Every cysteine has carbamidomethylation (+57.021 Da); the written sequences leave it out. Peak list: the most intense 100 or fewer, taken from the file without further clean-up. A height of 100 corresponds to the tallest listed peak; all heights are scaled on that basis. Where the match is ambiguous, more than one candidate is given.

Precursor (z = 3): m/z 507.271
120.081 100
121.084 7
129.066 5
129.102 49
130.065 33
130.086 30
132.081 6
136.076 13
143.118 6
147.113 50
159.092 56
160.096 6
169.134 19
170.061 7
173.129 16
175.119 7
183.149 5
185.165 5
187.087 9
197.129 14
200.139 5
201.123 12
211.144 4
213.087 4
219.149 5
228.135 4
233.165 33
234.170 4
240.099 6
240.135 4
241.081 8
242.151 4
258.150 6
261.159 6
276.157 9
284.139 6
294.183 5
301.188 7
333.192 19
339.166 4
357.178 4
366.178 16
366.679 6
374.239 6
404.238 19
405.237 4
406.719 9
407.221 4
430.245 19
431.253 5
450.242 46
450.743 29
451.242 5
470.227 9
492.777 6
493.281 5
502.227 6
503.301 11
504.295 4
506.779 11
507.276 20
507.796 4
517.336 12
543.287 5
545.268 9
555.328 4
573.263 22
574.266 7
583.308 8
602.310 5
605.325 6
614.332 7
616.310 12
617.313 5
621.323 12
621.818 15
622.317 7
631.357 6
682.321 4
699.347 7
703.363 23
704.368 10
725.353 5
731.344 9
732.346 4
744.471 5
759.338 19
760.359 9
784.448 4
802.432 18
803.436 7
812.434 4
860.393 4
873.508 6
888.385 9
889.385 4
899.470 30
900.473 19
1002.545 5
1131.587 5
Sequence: FLQEEENIIKEK, confident
Modified residues: none | Formula: C68H110N16O23 | Monoisotopic mass: 1518.7930 Da | Matched intensity: 33% | Cleavages seen: 8 of 11 | Stretches of unproven order: F1-L2, N7-I8, I9-K10
Ions assigned: F immonium (120.08), y1 (147.11), y1-H2O (129.10), a2 (233.17), y1-NH3 (130.09), parent^3+ (507.28), y10-NH3^2+ (621.82), y4 (517.34), y10-H2O^2+ (621.32), y2 (276.16), y10-NH3^2+ 13C (622.32), F immonium 13C (121.08), y2-H2O (258.15), y7 (873.51), y8-H2O^2+ (492.78), b2 (261.16), y8-H2O^2+ 13C (493.28), y6 (744.47), y9 (1131.59), y8 (1002.55), int(ENI) (357.18), int(ENI-H2O) (339.17), a2 13C (234.17)

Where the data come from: Recorded for this sample: organism: Metallosphaera javensis; material: whole cells; treatment: none (host monoculture). Digest: trypsin. The peptide ions were fragmented by HCD; the mass spectrometer was Orbitrap Exploris 480.